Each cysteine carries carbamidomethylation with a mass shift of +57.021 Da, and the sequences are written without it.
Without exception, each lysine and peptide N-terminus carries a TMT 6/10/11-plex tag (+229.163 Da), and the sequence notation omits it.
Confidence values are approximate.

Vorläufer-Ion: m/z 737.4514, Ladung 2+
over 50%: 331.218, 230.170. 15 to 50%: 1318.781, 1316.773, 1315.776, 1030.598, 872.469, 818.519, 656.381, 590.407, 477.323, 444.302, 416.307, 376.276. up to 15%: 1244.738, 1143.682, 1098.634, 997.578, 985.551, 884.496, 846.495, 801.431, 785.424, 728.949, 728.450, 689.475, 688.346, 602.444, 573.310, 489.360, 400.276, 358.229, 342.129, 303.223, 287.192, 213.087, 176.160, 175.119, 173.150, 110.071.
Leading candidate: TLPDEVLTK
Posterior probability: 99%
PTMs: only the fixed ones | Calculated monoisotopic mass: 1472.8856 Da | Error: +1.8 ppm | Cleavages seen: 7 of 8 | Protein: Apoptosis inhibitor 5 (Api5, B1WC49) | Measured neutral mass: 1472.888 Da | Order taken from the database: P3-D4
Annotated peaks: 376.276 (y1), 477.323 (y2), 590.407 (y3), 689.475 (y4), 818.519 (y5), 1030.598 (y7), 1143.682 (y8), 331.218 (b1), 444.302 (b2), 656.381 (b4), 785.424 (b5), 884.496 (b6), 997.578 (b7), 1098.634 (b8), 303.223 (a1), 416.307 (a2), 728.450 (precursor-H2O++), 213.087 (internal PD), 342.129 (internal PDE), 230.170 (intact tag), 728.949 (precursor-H2O++ M+1)

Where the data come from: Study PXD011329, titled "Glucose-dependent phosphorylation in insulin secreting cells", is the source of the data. The material is from Rattus norvegicus. Experimental condition: strain: INS-1E; material: cell lysate; medium: Krebs-Ringer bicarbonate HEPES buffer; multiplexed conditions: high glucose 16.7 mM and low glucose 2.5 mM at 5, 30 and 60 min. The enzyme used for digestion was trypsin. Spectra from LTQ Orbitrap Elite.